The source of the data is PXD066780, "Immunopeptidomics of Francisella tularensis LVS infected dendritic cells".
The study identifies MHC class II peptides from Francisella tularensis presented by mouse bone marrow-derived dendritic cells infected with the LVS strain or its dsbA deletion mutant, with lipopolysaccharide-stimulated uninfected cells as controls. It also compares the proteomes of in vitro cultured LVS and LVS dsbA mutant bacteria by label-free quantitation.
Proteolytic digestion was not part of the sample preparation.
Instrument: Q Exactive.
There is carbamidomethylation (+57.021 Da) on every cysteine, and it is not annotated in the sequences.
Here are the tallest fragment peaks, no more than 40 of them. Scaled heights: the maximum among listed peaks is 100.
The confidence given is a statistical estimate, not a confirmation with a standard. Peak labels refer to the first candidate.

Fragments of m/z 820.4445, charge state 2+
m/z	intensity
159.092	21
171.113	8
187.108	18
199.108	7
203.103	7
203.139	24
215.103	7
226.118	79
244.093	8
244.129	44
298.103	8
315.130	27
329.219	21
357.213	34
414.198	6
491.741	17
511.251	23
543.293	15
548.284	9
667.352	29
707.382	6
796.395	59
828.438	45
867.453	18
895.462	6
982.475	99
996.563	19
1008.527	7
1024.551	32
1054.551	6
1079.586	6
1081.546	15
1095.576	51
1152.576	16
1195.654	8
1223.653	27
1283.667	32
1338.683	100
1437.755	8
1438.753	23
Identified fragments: 203.139 = y2, 1283.667 = y11, 244.129 = b3, 357.213 = b4, 543.293 = b5, 828.438 = b7, 1024.551 = b9, 1223.653 = b11, 1338.683 = b12, 1437.755 = b13, 1079.586 = y10-18, 226.118 = b3-18, 329.219 = a4, 996.563 = a9, 1195.654 = a11, 171.113 = int VA, 187.108 = int SV, 215.103 = int DV, 244.093 = int QD, 315.130 = int AQD, 414.198 = int VAQD, 511.251 = int PVAQD, 159.092 = imm. W
Call: GSVLWERPVAQDVAL (0.99)
Mods: none | Calculated monoisotopic mass: 1638.8730 Da | Error: +0.9 ppm | Matched intensity: 62% | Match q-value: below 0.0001 | Protein match: Protein FAM234A (Fam234a, Q8C0Z1) | Protein positions: 145-159 | Observed mass: 1638.874 Da | Stretches of unproven order: G1-V3, E6-R7, P8-V9, A10-Q11, A14-L15